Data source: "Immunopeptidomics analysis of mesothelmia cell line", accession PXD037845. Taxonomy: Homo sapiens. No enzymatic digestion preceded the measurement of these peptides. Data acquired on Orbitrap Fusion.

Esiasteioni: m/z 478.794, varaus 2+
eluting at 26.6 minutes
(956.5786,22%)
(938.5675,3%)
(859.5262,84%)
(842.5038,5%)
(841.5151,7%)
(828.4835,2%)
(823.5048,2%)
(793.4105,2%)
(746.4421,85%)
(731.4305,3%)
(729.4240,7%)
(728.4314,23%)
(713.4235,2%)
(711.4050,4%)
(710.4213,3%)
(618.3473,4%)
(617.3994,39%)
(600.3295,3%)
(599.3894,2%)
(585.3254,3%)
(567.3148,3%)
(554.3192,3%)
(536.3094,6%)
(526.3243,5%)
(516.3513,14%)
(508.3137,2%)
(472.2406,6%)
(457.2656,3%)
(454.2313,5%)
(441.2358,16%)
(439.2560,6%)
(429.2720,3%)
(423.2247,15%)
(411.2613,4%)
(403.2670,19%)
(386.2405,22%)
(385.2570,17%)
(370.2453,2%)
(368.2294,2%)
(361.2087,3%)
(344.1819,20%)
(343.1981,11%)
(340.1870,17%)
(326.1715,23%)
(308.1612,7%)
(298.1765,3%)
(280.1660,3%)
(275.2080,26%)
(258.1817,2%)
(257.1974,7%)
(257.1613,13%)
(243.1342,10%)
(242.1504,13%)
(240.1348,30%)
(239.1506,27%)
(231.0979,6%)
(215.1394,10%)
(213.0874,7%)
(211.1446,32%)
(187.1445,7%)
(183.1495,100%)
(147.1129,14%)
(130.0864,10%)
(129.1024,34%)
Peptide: PLETIQKK
Certainty: 99%
Theoretical neutral mass: 955.5702 Da; Explained intensity: 85%; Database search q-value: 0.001; Protein's organism: Homo sapiens; Measured neutral mass: 955.573 Da; Order not fixed by the main ion series: none
Fragment annotation: 129.1024 (y1-H2O), 130.0864 (y1-NH3), 147.1129 (y1), 183.1495 (a2), 187.1445 (int TI-CO), 211.1446 (b2), 213.0874 (int ET-H2O), 215.1394 (int TI), 231.0979 (int ET), 242.1504 (int IQ), 243.1342 (int LE), 257.1613 (int QK), 257.1974 (y2-H2O), 258.1817 (y2-NH3), 275.2080 (y2), 326.1715 (int LET-H2O), 340.1870 (b3), 343.1981 (int TIQ), 344.1819 (int LET), 370.2453 (int IQK), 385.2570 (y3-H2O), 386.2405 (y3-NH3), 403.2670 (y3), 423.2247 (b4-H2O), 441.2358 (b4), 457.2656 (int LETI), 472.2406 (int ETIQ), 516.3513 (y4), 526.3243 (a5), 536.3094 (b5-H2O), 554.3192 (b5), 599.3894 (y5-H2O), 617.3994 (y5), 728.4314 (y6-H2O), 746.4421 (y6), 841.5151 (y7-H2O), 842.5038 (y7-NH3), 859.5262 (y7), 956.5786 (precursor)